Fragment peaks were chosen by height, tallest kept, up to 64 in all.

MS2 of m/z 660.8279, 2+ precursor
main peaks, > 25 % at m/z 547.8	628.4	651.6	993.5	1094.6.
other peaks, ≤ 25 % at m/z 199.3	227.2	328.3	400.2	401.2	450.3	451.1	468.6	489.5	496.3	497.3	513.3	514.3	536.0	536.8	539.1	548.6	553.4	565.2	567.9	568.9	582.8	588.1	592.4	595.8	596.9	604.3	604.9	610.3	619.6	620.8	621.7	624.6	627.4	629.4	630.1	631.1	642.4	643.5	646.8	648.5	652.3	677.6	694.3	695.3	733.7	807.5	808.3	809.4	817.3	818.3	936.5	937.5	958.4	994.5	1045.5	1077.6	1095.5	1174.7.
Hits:
1. LITGQNPM[Oxidation]SSEK: 99%
Modifications: oxidation on M8
Precursor error: +1.6 ppm
Share of listed intensity explained: 61%
Bonds covered: 9 of 11
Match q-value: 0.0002
Measured neutral mass: 1319.641 Da
Stretches of unproven order: P7-M8
Explained peaks: 450.3 [y4] | 694.3 [y6] | 808.3 [y7] | 936.5 [y8] | 993.5 [y9] | 1094.6 [y10] | 547.8 [y10^2] | 604.3 [y11^2] | 227.2 [b2] | 328.3 [b3] | 513.3 [b5] | 627.4 [b6] | 1045.5 [b10] | 1174.7 [b11] | 1077.6 [y10-NH3] | 496.3 [b5-NH3] | 199.3 [a2] | 651.6 [precursor-H2O^2] | 695.3 [y6 13C] | 809.4 [y7 13C] | 937.5 [y8 13C] | 994.5 [y9 13C] | 1095.5 [y10 13C]

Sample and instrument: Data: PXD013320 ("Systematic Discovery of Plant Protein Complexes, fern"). Taxonomy: Ceratopteris richardii. Native protein complexes of fern (Ceratopteris richardii) frond extract were separated by size exclusion chromatography to profile co-fractionating proteins. Runs are consecutive fractions of a single separation, with no treatment comparison. Sample conditions: run type: fraction series; material: frond extract; extract: native extract, size exclusion chromatography. Peptides were generated by digestion with trypsin. Source instrument: Orbitrap Fusion. Fragment tolerance: 0.5 m/z.